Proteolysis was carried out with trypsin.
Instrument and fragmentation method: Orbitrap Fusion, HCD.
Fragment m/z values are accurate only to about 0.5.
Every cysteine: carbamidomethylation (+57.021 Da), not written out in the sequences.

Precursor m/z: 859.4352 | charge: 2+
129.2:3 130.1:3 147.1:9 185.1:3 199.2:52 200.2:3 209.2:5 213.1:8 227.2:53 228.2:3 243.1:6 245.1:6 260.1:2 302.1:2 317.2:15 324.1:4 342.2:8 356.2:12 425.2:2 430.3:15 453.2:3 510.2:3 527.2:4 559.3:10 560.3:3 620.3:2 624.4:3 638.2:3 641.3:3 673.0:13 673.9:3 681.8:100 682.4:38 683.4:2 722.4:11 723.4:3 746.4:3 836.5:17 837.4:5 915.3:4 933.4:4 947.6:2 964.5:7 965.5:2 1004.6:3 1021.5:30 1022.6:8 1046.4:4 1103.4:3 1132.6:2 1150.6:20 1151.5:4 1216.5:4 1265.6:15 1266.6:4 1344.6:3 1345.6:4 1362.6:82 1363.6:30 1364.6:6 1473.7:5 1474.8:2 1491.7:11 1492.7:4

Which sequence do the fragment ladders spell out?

A neutral mass of 1716.856 Da follows from the precursor at m/z 859.4352 with charge 2+.

y series from the C-terminal end, starting value H2O + H+ (19.018):
y1 147.1: +128.1 = K/Q
y2 260.1: +113.0 = L/I
y3 317.2: +57.1 = G
y4 430.3: +113.1 = L/I
y5 559.3: +129.0 = E
y6 722.4: +163.1 = Y
y7 836.5: +114.1 = N
y8 964.5: +128.0 = K/Q
y9 1021.5: +57.0 = G
y10 1150.6: +129.1 = E
y11 1265.6: +115.0 = D
y12 1362.6: +97.0 = P
y13 1491.7: +129.1 = E
Taking the last y ion from MH+ leaves 226.2 = a gap consistent with E + P, or L/I + L/I

b series from the N-terminal end, starting value H+ (1.007):
b2 227.2: +226.2 = a gap consistent with E + P, or L/I + L/I
b3 356.2: +129.0 = E
b4 453.2: +97.0 = P

These singly charged ions give only part of the sequence: [226.2 Da]EPDEG(K/Q)NYELGL(K/Q). Read L as L or I.

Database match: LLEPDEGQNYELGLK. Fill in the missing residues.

- LL: calculated 226.168, observed 226.2
Its calculated mass is 1716.857 Da, and the precursor gives 1716.856.

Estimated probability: 99%
What each peak is: 147.1 (y1), 260.1 (y2), 317.2 (y3), 430.3 (y4), 559.3 (y5), 722.4 (y6), 836.5 (y7), 964.5 (y8), 1021.5 (y9), 1150.6 (y10), 1265.6 (y11), 1362.6 (y12), 681.8 (y12++), 1491.7 (y13), 746.4 (y13++), 227.2 (b2), 356.2 (b3), 453.2 (b4), 129.2 (y1-H2O), 243.1 (y2-NH3), 1004.6 (y9-NH3), 1132.6 (y10-H2O), 1344.6 (y12-H2O), 1345.6 (y12-NH3), 673.0 (y12-H2O++), 1473.7 (y13-H2O), 209.2 (b2-H2O), 199.2 (a2), 560.3 (y5 isotope), 723.4 (y6 isotope), 837.4 (y7 isotope), 965.5 (y8 isotope), 1022.6 (y9 isotope), 1151.5 (y10 isotope), 1266.6 (y11 isotope), 1363.6 (y12 isotope), 1492.7 (y13 isotope)